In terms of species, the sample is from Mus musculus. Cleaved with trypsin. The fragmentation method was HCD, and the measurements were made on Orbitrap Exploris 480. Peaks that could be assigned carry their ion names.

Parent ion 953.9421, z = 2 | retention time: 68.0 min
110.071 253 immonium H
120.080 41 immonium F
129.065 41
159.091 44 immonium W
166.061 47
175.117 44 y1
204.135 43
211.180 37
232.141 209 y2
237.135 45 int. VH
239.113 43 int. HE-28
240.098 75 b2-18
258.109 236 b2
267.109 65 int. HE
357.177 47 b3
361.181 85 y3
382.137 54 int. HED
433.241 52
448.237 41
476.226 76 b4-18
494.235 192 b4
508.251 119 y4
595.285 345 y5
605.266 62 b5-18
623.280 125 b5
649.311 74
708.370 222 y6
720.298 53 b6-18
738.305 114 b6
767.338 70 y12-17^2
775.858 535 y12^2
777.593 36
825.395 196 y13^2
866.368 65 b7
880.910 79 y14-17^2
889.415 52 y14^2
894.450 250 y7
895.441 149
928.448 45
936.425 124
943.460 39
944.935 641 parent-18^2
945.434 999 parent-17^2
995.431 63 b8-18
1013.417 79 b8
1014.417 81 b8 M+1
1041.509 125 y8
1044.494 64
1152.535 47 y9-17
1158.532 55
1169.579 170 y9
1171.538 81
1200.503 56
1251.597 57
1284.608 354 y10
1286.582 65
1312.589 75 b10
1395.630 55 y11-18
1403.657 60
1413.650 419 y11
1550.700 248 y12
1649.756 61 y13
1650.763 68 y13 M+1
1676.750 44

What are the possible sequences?
EQVHEDQFWLSFEGR [99%]